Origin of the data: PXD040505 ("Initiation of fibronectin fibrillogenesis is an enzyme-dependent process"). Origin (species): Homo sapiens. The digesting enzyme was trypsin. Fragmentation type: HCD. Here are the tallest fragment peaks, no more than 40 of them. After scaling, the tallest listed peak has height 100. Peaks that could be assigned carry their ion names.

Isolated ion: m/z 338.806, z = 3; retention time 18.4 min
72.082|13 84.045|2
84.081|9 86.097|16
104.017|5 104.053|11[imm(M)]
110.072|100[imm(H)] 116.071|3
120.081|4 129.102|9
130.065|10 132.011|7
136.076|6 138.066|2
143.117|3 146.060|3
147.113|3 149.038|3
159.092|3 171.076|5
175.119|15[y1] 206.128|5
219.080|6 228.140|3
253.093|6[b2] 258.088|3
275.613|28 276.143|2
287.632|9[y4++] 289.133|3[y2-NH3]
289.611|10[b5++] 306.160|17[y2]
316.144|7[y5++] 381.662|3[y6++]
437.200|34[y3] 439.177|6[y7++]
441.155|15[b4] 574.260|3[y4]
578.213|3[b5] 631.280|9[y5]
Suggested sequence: HDMGHMMR
Reliability: firm, 99%
Cleavages seen: 7 of 7 | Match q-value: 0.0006 | Source protein: Fibronectin (FN1, P02751) | Protein's organism: Homo sapiens | Measured neutral mass: 1013.396 Da | Cleavage: one end was not made by the enzyme | Residues whose order the peaks leave open: none